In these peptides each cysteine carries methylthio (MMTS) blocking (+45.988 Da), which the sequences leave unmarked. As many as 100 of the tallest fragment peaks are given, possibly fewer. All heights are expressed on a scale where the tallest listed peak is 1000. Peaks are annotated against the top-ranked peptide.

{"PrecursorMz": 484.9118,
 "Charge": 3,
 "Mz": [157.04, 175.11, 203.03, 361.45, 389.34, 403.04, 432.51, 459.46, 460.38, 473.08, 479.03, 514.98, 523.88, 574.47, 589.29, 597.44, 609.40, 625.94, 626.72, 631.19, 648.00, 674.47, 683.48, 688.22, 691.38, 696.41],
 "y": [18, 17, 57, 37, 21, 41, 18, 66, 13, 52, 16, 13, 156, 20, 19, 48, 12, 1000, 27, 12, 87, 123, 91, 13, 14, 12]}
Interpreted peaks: y7 2+ = 403.04 | y8 2+ +I = 459.46 | y9 2+ +E = 523.88 | y10 2+ +F = 597.44 | y11 2+ +G = 625.94 | y12 2+ +D = 683.48 | b2 +SD = 203.03 | y12-H2O 2+ = 674.47
Peptide matches:
* SDGFEISKEELAK (confidence 99%)
Calculated mass: 1451.7144 Da; Precursor error: -0.6 ppm; Source protein: Profilin (BEMITA_LOCUS8939, A0A9P0AF19); Residues the ladder does not order: S7-K13

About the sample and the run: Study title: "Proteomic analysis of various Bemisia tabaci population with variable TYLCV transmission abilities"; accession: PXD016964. The sample analysed here came from Bemisia tabaci. Experimental condition: material: whole adult insects; medium: cotton seedlings. The proteins underwent trypsin digestion. Note that the instrument was LTQ Orbitrap Velos. MS2 resolution: low (0.5 m/z tolerance).